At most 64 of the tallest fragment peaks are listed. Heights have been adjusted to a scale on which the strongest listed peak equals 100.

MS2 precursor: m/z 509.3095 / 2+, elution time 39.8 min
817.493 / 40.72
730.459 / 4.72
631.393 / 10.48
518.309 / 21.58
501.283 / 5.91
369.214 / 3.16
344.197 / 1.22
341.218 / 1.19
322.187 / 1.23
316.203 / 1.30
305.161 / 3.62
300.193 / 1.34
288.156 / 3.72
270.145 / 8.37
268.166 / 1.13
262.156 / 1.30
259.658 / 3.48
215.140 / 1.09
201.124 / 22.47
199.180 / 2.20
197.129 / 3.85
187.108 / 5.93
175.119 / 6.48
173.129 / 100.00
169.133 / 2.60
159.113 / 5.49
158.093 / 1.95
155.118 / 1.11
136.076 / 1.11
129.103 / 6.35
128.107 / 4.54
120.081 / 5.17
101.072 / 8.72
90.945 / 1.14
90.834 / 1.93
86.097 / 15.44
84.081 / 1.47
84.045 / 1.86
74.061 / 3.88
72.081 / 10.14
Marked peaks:
175.119  y1 +R
322.187  y2 +F
518.309  y4 +PV
259.658  y4++
631.393  y5 +L
316.203  y5++
730.459  y6 +V
817.493  y7 +S
201.124  b2 +TV
288.156  b3 +S
158.093  y1-NH3
305.161  y2-NH3
501.283  y4-NH3
270.145  b3-H2O
369.214  b4-H2O
74.061  a1
173.129  a2
159.113  int(VS-CO)
169.133  int(PV-CO)
187.108  int(VS)
197.129  int(PV)
300.193  int(SVL)
344.197  int(PVF)
72.081  Imm-V
86.097  Imm-L/I
120.081  Imm-F
Top candidate: TVSVLPVFR (99%)
PTMs: none | Chemical formula: C48H80N12O12 | Monoisotopic mass: 1016.6019 Da | Bond coverage: 6 of 8

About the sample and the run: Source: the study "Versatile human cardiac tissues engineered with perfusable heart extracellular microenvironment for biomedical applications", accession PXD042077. The material is from Sus scrofa domesticus. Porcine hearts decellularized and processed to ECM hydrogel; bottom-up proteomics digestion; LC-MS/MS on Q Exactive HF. Sample details: material: decellularized heart extracellular matrix hydrogel. The enzyme used for digestion was trypsin. The measurements used Q Exactive HF as the mass spectrometer and HCD for fragmentation.